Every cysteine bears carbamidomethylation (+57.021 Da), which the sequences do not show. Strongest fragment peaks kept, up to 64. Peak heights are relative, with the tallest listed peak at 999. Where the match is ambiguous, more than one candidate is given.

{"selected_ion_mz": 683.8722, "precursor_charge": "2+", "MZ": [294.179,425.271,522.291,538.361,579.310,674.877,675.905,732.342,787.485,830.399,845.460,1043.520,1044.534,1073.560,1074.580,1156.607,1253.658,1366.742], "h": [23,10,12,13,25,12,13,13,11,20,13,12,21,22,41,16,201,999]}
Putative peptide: LPIK(hib)CFLDFK
Confidence: very likely
Next best: nothing close
Calculated monoisotopic mass: 1365.7366 Da
Intensity explained: 90%
Backbone bonds with an ion: 6 of 9
Protein's organism: Mus musculus
Measured neutral mass: 1365.730 Da
Fragment assignments: 294.179: y2; 522.291: y4; 1043.520: y7; 1156.607: y8; 1253.658: y9; 538.361: b4; 845.460: b6; 1073.560: b8; 674.877: parent-H2O++; 1366.742: parent

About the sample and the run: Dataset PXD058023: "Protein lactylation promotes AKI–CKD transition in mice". Species of origin: Mus musculus. Cleaved with trypsin. Mass spectrometer used: timsTOF Pro. Peaks come from MaxQuant's processed lists, in which most multiply charged fragments are given as 1+.